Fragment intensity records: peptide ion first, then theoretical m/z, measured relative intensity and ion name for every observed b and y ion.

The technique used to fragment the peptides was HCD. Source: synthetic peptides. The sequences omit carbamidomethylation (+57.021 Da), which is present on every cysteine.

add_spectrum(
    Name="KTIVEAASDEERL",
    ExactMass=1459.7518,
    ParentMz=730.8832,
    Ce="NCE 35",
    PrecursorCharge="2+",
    peak_list={
    1019.464: (1.000, "y9"),
    1118.532: (1.000, "y10"),
    890.421: (0.924, "y8"),
    1231.616: (0.487, "y11"),
    546.288: (0.475, "y4"),
    819.384: (0.462, "y7"),
    1332.664: (0.346, "y12"),
    748.347: (0.321, "y6"),
    230.150: (0.308, "b2"),
    417.246: (0.308, "y3"),
    288.203: (0.205, "y2"),
    343.234: (0.180, "b3"),
    442.302: (0.128, "b4"),
    661.315: (0.103, "y5"),
    571.345: (0.090, "b5"),
    642.382: (0.051, "b6"),
    665.336: (0.051, "b12++"),
    132.102: (0.038, "y1"),
    713.419: (0.038, "b7"),
    1044.521: (0.038, "b10"),
    915.478: (0.026, "b9"),
    357.213: (0.013, "b7++")
}
)

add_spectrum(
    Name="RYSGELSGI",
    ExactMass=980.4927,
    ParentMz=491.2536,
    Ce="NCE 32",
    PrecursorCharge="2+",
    peak_list={
    593.268: (1.000, "b5"),
    850.405: (0.530, "b8"),
    189.123: (0.510, "y2"),
    793.384: (0.490, "b7"),
    132.102: (0.430, "y1"),
    706.352: (0.430, "b6"),
    276.155: (0.140, "y3"),
    464.225: (0.090, "b4"),
    397.196: (0.030, "b7++"),
    407.204: (0.030, "b3"),
    320.172: (0.020, "b2"),
    297.138: (0.010, "b5++")
}
)

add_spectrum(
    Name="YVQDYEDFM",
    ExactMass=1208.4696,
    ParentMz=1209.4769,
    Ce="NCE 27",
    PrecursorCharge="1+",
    peak_list={
    506.225: (1.000, "b4"),
    391.198: (0.490, "b3"),
    913.357: (0.430, "b7"),
    263.139: (0.420, "b2"),
    669.288: (0.370, "b5"),
    798.330: (0.350, "b6"),
    1060.426: (0.160, "b8"),
    947.345: (0.130, "y7"),
    297.127: (0.120, "y2"),
    704.260: (0.110, "y5"),
    412.154: (0.040, "y3")
}
)

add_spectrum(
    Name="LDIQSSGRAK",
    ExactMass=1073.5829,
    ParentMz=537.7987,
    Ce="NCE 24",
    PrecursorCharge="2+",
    peak_list={
    423.743: (1.000, "y8++"),
    605.337: (0.620, "y6"),
    733.395: (0.410, "y7"),
    481.257: (0.200, "y9++"),
    857.448: (0.190, "b8"),
    518.305: (0.180, "y5"),
    470.261: (0.130, "b4"),
    367.201: (0.120, "y7++"),
    229.118: (0.110, "b2"),
    147.113: (0.090, "y1"),
    342.202: (0.090, "b3"),
    846.479: (0.090, "y8"),
    429.227: (0.070, "b8++"),
    928.485: (0.060, "b9"),
    961.506: (0.060, "y9"),
    431.272: (0.040, "y4"),
    557.293: (0.040, "b5")
}
)

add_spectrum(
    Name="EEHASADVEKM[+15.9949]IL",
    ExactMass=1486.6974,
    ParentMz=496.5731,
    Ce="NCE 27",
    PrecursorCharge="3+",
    peak_list={
    132.102: (1.000, "y1"),
    740.285: (0.840, "b7"),
    622.267: (0.670, "b11++"),
    678.809: (0.650, "b12++"),
    1096.491: (0.590, "b10"),
    649.359: (0.450, "y5"),
    520.316: (0.290, "y4"),
    968.396: (0.250, "b9"),
    839.353: (0.230, "b8"),
    467.188: (0.190, "b4"),
    396.151: (0.160, "b3"),
    548.749: (0.140, "b10++"),
    245.186: (0.120, "y2"),
    554.221: (0.120, "b5"),
    748.427: (0.110, "y6"),
    370.646: (0.100, "b7++"),
    625.258: (0.100, "b6"),
    392.221: (0.090, "y3"),
    374.717: (0.070, "y6++"),
    863.454: (0.050, "y7"),
    420.180: (0.030, "b8++"),
    615.313: (0.030, "y11++"),
    259.092: (0.020, "b2"),
    277.614: (0.020, "b5++")
}
)